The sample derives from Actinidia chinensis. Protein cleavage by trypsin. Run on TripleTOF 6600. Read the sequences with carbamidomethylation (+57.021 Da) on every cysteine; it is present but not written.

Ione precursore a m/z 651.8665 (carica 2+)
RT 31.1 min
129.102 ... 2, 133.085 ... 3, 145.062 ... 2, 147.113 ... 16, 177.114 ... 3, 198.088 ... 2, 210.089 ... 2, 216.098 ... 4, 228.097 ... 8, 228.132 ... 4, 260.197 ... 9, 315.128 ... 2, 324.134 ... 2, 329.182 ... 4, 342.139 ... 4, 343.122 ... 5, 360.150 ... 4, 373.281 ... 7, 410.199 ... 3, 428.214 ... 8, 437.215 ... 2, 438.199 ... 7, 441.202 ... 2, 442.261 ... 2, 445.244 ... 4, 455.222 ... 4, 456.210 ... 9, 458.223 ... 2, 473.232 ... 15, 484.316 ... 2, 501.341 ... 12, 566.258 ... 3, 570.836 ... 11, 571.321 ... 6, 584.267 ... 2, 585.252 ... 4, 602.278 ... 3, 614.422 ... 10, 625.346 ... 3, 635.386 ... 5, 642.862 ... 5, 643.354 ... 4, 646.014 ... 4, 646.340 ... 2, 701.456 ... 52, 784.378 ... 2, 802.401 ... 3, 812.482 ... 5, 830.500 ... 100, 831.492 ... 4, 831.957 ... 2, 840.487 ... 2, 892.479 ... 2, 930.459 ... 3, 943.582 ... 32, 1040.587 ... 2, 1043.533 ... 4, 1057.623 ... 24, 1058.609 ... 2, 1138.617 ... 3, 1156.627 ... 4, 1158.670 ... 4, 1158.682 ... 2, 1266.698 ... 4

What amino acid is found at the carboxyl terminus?
K = lysine.

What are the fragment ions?
147.113 y1
260.197 y2
373.281 y3
501.341 y4
614.422 y5
701.456 y6
830.500 y7
943.582 y8
1057.623 y9
1158.670 y10
145.062 b2
360.150 b4
473.232 b5
602.278 b6
802.401 b8
930.459 b9
1043.533 b10
1156.627 b11
129.102 y1-H2O
484.316 y4-NH3
812.482 y7-H2O
1040.587 y9-NH3
570.836 y10-H2O++
571.321 y10-NH3++
228.097 b3-H2O
342.139 b4-H2O
343.122 b4-NH3
455.222 b5-H2O
456.210 b5-NH3
584.267 b6-H2O
585.252 b6-NH3
784.378 b8-H2O
1138.617 b11-H2O
445.244 a5
642.862 parent-H2O++
643.354 parent-NH3++
198.088 int(TN-H2O)
216.098 int(TN)
228.132 int(NL)
329.182 int(TNL)
458.223 int(TNLE)

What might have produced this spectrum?
GSTNLESIQIIK
Certainty: high

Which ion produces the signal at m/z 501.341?
The m/z 501.341 peak is y4, meaning the last 4 residues (QIIK), charge 1+.

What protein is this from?
T-complex protein 1 subunit beta (CEY00_Acc12727, A0A2R6R080), residues 185 to 196; number of other genes with the same peptide: 1.